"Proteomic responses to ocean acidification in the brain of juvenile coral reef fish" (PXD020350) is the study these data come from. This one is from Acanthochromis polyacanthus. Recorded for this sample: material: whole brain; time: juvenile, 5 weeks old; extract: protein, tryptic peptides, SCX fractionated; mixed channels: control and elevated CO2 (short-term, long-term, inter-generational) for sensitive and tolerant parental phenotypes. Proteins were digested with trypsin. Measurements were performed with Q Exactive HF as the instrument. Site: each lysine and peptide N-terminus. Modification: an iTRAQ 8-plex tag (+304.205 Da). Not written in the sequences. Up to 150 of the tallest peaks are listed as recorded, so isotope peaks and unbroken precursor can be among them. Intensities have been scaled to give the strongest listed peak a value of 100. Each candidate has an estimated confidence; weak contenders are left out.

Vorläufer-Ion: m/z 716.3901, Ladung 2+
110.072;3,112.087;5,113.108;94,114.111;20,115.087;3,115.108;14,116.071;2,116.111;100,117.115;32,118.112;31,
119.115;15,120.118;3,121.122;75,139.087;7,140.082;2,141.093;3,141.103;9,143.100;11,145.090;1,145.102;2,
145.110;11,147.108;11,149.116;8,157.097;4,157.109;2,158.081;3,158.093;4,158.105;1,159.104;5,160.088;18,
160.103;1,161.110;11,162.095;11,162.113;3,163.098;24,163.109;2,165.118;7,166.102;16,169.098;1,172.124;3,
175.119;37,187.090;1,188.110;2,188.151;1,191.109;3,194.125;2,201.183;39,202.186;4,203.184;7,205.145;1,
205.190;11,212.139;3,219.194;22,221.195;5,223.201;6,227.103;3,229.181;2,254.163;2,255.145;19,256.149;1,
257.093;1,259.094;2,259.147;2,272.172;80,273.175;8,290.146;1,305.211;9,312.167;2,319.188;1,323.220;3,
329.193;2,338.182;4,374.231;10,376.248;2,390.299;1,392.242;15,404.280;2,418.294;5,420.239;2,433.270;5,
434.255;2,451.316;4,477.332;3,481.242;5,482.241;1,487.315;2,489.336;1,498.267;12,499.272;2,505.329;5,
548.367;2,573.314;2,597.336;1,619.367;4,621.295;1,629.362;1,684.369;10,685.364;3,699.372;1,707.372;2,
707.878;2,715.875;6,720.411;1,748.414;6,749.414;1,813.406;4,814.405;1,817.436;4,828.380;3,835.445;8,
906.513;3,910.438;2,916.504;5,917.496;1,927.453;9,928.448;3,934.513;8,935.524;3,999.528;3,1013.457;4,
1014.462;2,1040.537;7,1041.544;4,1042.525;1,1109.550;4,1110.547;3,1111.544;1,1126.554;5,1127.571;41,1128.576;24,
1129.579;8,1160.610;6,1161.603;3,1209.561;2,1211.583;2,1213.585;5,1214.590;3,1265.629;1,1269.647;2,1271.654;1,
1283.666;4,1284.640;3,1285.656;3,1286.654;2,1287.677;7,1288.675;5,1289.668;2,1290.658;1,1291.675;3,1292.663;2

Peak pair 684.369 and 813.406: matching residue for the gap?
The peaks are 129.037 apart, matching glutamate (E) with residue mass 129.043.

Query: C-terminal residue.
Arginine, written R.

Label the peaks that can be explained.
imm R-17	112.087
reporter ion	113.108
reporter ion	114.111
reporter ion	115.108
reporter ion	116.111
reporter ion	117.115
reporter ion	118.112
reporter ion	119.115
reporter ion	120.118
reporter ion	121.122
y1-18	157.109
y1-17	158.093
y1	175.119
y2-18	254.163
y2-17	255.145
y2-17 iso1	256.149
y2	272.172
y2 iso1	273.175
whole tag	305.211
b1	392.242
a2	477.332
y4-17	481.242
y4-17 iso1	482.241
b2-18	487.315
y4	498.267
y4 iso1	499.272
b2	505.329
y5	597.336
b3	619.367
y6	684.369
b4	748.414
b4 iso1	749.414
y7	813.406
y7 iso1	814.405
b5-18	817.436
b5	835.445
b6-18	916.504
b6-17	917.496
y8	927.453
y8 iso1	928.448
b6	934.513
b6 iso1	935.524
y9	1040.537
y9 iso1	1041.544
b8	1160.610
b8 iso1	1161.603

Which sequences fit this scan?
{"SINESVPEPR": 0.99}